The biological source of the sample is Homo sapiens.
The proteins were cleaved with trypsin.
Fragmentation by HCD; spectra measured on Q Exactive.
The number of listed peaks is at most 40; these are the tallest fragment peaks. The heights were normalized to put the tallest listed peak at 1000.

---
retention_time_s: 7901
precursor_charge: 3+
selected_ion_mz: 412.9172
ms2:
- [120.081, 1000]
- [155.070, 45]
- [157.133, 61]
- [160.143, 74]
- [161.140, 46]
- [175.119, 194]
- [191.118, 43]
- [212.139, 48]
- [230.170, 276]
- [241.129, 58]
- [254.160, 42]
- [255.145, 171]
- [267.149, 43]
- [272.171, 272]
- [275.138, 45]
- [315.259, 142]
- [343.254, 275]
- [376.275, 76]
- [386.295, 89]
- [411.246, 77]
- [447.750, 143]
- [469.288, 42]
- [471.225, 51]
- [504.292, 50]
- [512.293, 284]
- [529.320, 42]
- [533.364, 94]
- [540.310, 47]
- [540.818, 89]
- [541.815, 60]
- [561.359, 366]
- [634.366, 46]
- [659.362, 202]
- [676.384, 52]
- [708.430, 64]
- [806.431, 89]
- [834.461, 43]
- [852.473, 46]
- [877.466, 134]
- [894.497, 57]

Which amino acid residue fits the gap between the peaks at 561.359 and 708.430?
Observed difference: 147.071. Matching residue: phenylalanine (F). Residue mass: 147.068.

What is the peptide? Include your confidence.
[TMT6plex]-IAFFTRPR (almost certain)

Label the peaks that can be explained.
  120.08 imm(F)
  175.12 y1+
  230.17 whole tag
  254.16 y2-H2O+
  255.15 y2-NH3+
  272.17 y2+
  315.26 a1+
  343.25 b1+
  386.30 a2+
  411.25 y3-NH3+
  447.75 y7++
  512.29 y4-NH3+
  529.32 y4+
  533.36 a3+
  561.36 b3+
  659.36 y5-NH3+
  676.38 y5+
  708.43 b4+
  806.43 y6-NH3+
  877.47 y7-NH3+
  894.50 y7+

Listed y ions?
y1, y2, y4, y5 and y7.